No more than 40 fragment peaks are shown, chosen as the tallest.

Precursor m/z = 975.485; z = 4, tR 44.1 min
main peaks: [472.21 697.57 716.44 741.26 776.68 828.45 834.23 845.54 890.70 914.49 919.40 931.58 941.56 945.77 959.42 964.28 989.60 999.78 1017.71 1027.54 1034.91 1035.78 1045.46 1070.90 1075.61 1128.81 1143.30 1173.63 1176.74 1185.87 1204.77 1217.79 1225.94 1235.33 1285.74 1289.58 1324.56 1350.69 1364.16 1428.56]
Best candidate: TGQANPFESLQEQVDDAAAFLDASPGVLDRLKNPER
Posterior probability: 99%
Bonds covered: 15 of 35
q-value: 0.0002
Neutral mass: 3897.911 Da
Residues the ladder does not order: T1-N5, P6-F7, E8-L10, E12-Q13, A23-S24, P25-L28, D29-R36
Annotated peaks:
b5: 472.21
y12^2: 697.57
b7: 716.44
y14^2: 776.68
y15^2: 834.23
y16^2: 890.70
b9-H2O: 914.49
y17^2: 964.28
y18^2: 999.78
y8: 1027.54
y19^2: 1034.91
b10: 1045.46
y20^2: 1070.90
y31^3: 1143.30
b11: 1173.63
y22-H2O^2: 1176.74
y22^2: 1185.87
y23^2: 1235.33
y25^2: 1364.16

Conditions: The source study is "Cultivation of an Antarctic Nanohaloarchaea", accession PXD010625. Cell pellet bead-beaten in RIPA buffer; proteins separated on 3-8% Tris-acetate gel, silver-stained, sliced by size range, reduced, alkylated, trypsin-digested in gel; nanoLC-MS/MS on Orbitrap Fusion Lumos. Sample conditions: run type: fraction series; organism: Candidatus Nanohaloarchaeum antarcticus with Halorubrum lacusprofundi (enrichment co-culture); material: cells (whole cell protein extract); extract: SDS-PAGE gel slice, in-gel trypsin digest; fraction: gel slice below 52 kDa. The proteins underwent trypsin digestion. The mass spectrometer used for acquisition was Orbitrap Fusion Lumos. The fragment scans are low resolution (about ±0.5 m/z).